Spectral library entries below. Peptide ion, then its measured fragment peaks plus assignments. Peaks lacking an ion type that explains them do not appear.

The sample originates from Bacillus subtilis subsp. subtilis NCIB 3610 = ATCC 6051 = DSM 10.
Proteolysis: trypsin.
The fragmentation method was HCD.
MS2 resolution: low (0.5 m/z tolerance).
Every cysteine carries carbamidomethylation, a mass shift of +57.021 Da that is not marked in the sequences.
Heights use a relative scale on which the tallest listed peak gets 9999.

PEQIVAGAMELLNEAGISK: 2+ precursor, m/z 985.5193
#1 m/z=355.17, I=9999 (b3)
#2 m/z=468.27, I=4177 (b4)
#3 m/z=227.24, I=3132 (b2)
#4 m/z=356.10, I=3056 (b3 isotope)
#5 m/z=440.17, I=1664 (a4)
#6 m/z=638.20, I=1411 (b6 or y12^2+)
#7 m/z=469.23, I=1203 (b4 isotope)
#8 m/z=567.31, I=1202 (b5)
#9 m/z=327.20, I=1131 (a3)
#10 m/z=610.27, I=953 (a6)
#11 m/z=234.14, I=899 (y2)
#12 m/z=475.22, I=881 (y5)
#13 m/z=404.27, I=646 (y4)
#14 m/z=604.37, I=629 (y6)
Reliability: 99%

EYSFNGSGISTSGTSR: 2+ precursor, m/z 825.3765
#1 m/z=695.31, I=9999 (y7)
#2 m/z=1009.40, I=7035 (y11)
#3 m/z=865.39, I=6327 (y9)
#4 m/z=265.07, I=5956 (a2)
#5 m/z=1123.45, I=5873 (y12)
#6 m/z=952.40, I=3518 (y10)
#7 m/z=362.18, I=3459 (b3-H2O)
#8 m/z=808.46, I=2495 (y8)
#9 m/z=1124.56, I=2423 (y12 isotope)
#10 m/z=608.16, I=2380 (y6)
#11 m/z=507.16, I=2359 (y5)
#12 m/z=1010.55, I=2267 (y11 isotope)
#13 m/z=275.19, I=1863 (b2-H2O)
#14 m/z=293.14, I=1719 (b2)
#15 m/z=420.22, I=1579 (y4)
#16 m/z=262.12, I=1550 (y2)
#17 m/z=696.42, I=1484 (y7 isotope)
#18 m/z=380.07, I=1451 (b3)
#19 m/z=1106.39, I=1401 (y12-NH3)
#20 m/z=866.52, I=1101 (y9 isotope)
#21 m/z=680.12, I=895 (b6-H2O)
#22 m/z=609.29, I=693 (y6 isotope)
#23 m/z=245.19, I=622 (y2-NH3)
#24 m/z=953.52, I=594 (y10 isotope)
#25 m/z=509.11, I=591 (b4-H2O)
#26 m/z=677.26, I=491 (y7-H2O)
Reliability: 99%

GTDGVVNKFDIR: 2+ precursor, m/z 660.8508
#1 m/z=288.19, I=9999 (y2)
#2 m/z=891.35, I=3129 (y7)
#3 m/z=792.31, I=2455 (y6)
#4 m/z=402.12, I=1665 (a5)
#5 m/z=331.12, I=1384 (b4)
#6 m/z=892.33, I=1138 (y7 isotope)
#7 m/z=524.36, I=1039 (y9^2+)
#8 m/z=1033.42, I=1031 (b10)
#9 m/z=550.19, I=1017 (y4)
#10 m/z=256.11, I=971 (b3-H2O)
#11 m/z=793.34, I=818 (y6 isotope)
#12 m/z=678.22, I=768 (y5)
#13 m/z=412.12, I=740 (b5-H2O)
#14 m/z=1047.53, I=738 (y9)
#15 m/z=430.15, I=663 (b5)
#16 m/z=1162.60, I=661 (y10)
#17 m/z=403.18, I=584 (y3)
#18 m/z=313.18, I=503 (b4-H2O)
#19 m/z=274.10, I=501 (b3)
#20 m/z=775.30, I=482 (y6-NH3)
#21 m/z=1034.54, I=466 (b10 isotope)
#22 m/z=271.16, I=376 (y2-NH3)
#23 m/z=581.95, I=348 (y10^2+)
Reliability: 99%